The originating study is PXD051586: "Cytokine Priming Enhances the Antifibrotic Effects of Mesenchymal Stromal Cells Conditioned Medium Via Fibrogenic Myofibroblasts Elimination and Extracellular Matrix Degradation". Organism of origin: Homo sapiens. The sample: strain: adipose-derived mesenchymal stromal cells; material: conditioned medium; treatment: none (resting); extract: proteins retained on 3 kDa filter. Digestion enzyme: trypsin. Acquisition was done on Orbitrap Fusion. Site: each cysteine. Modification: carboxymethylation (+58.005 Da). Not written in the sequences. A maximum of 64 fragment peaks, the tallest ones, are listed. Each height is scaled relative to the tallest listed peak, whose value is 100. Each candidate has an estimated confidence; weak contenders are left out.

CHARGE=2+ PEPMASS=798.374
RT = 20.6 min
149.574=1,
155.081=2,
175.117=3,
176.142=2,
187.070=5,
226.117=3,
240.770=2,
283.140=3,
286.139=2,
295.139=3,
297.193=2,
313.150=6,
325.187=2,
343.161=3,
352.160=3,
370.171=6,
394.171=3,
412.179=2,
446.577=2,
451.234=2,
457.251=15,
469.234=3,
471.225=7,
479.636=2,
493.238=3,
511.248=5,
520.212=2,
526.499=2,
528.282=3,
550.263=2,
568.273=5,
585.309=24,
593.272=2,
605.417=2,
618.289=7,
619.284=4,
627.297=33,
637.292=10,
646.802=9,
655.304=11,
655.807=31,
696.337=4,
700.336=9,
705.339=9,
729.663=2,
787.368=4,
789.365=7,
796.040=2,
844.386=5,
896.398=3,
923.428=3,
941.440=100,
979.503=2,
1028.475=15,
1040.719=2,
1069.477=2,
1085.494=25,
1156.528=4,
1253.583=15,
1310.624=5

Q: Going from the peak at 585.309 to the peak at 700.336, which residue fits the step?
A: They sit 115.027 apart, and that matches asparagine (N) with deamidation (residue mass 115.027).

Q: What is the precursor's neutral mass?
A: The expression (m/z − 1.00728) × 2 evaluates to 1594.733 Da.

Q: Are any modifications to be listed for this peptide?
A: Yes, this peptide has deamidation on N12.

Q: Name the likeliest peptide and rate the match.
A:
1. GEVGPAGSPGSN(deam)GAPGQR: near certain, 99%

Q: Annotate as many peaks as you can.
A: 155.08 is int GP | 175.12 is y1 | 187.07 is b2 | 226.12 is int GPA | 283.14 is int PGQ | 286.14 is b3 | 313.15 is int PAGS | 325.19 is int VGPA | 343.16 is b4 | 457.25 is y4 | 471.23 is y10++ | 493.24 is b6-H2O | 511.25 is b6 | 528.28 is y5 | 550.26 is b7-H2O | 568.27 is b7 | 585.31 is y6 | 618.29 is y14-H2O++ | 627.30 is y14++ | 637.29 is b8-H2O | 646.80 is y15-H2O++ | 655.30 is b8 | 655.81 is y15++ | 696.34 is y16-H2O++ | 700.34 is y7 | 705.34 is y16++ | 787.37 is y8 | 789.37 is precursor-H2O++ | 844.39 is y9 | 923.43 is y10-H2O | 941.44 is y10 | 1028.48 is y11 | 1085.49 is y12 | 1156.53 is y13 | 1253.58 is y14

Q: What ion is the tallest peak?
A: That peak, m/z 941.440, is y10: the last 10 residues (PGSNGAPGQR), charge 1+.